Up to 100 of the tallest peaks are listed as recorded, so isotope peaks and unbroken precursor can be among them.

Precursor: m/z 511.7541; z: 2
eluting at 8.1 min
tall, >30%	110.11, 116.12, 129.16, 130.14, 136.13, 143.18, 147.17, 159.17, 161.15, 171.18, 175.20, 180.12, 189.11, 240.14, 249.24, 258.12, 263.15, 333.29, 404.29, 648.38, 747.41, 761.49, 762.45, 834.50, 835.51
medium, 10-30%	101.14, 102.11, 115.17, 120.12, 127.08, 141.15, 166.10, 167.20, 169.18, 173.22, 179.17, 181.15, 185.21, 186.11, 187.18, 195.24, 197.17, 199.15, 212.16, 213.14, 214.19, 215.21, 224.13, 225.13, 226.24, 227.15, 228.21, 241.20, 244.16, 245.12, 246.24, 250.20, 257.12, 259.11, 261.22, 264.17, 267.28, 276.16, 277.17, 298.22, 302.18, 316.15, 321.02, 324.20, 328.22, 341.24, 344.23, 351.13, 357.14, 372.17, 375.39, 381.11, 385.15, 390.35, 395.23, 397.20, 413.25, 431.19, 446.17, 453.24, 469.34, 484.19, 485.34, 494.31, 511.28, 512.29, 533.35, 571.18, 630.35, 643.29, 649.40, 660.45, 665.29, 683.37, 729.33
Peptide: STSVDEASVK (high)
Modifications: none
Calculated monoisotopic mass: 1021.4928 Da
Bonds covered: 8 of 9
Specificity: one end was not made by the enzyme
Ions assigned: y1-H2O 129.16, y1 147.17, a2 161.15, b2-H2O 171.18, b2 189.11, y2 246.24, b3-H2O 258.12, b3 276.16, y3 333.29, b4-H2O 357.14, y4 404.29, y5 533.35, y6-H2O 630.35, y6 648.38, y6 iso1 649.40, y7 747.41, y8 834.50, y8 iso1 835.51

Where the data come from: Sample from Apis mellifera. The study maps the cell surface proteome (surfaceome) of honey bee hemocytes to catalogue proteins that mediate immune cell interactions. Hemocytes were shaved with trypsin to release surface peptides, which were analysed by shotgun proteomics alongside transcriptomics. Experimental condition: material: hemocytes; extract: cell-surface tryptic shaving peptides. The proteins were cleaved with trypsin. Instrument = Orbitrap Exploris 240; fragmentation = HCD. Fragment tolerance: 0.5 m/z.